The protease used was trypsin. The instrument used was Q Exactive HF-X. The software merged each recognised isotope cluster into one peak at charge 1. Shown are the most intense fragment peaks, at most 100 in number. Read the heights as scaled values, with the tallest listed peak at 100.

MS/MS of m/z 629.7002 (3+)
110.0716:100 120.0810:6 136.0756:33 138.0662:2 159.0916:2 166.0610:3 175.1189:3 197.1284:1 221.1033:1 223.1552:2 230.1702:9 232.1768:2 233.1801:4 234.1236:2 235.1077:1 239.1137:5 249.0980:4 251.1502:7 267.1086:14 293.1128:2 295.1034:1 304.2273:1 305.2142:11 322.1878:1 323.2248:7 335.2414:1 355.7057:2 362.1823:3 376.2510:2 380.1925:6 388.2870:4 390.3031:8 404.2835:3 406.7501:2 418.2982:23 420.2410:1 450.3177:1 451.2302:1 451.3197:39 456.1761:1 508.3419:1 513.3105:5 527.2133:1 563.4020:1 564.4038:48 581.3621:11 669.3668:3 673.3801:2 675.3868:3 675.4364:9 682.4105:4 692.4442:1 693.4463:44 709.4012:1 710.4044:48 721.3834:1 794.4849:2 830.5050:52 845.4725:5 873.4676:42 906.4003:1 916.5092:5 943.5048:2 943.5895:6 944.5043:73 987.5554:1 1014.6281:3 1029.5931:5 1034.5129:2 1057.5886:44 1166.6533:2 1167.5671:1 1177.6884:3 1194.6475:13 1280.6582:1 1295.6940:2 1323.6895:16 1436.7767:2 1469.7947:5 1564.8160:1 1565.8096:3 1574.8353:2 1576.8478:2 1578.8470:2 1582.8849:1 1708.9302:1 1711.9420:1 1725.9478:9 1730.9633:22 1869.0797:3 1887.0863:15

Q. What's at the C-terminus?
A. It is lysine (K).

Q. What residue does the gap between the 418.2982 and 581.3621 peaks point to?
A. Subtraction gives 163.0639, which matches the residue mass of tyrosine (Y) (163.0633).

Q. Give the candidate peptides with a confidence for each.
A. [TMTpro]-IYEYALHELK[TMTpro] (99%)

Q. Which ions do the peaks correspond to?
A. {"y1": 451.3197, "y2": 564.4038, "y3": 693.4463, "y4": 830.5050, "y5": 943.5895, "y6": 1014.6281, "y7": 1177.6884, "y9": 1469.7947, "b1": 418.2982, "b2": 581.3621, "b3": 710.4044, "b4": 873.4676, "b5": 944.5043, "b6": 1057.5886, "b7": 1194.6475, "b8": 1323.6895, "b9": 1436.7767, "y3-18": 675.4364, "y4-18^2": 406.7501, "a1": 390.3031, "a3": 682.4105, "a4": 845.4725, "a5": 916.5092, "a6": 1029.5931, "a7": 1166.6533, "a8": 1295.6940, "parent": 1887.0863, "int. LH-28": 223.1552, "int. YA": 235.1077, "int. HE-28": 239.1137, "int. HE-18": 249.0980, "int. LH": 251.1502, "int. HE": 267.1086, "int. YE": 293.1128, "int. ALH": 322.1878, "int. LHE-18": 362.1823, "int. LHE": 380.1925, "int. ALHE": 451.2302, "int. YEY": 456.1761, "int. YEYA": 527.2133, "imm. H": 110.0716, "imm. Y": 136.0756, "whole tag": 305.2142}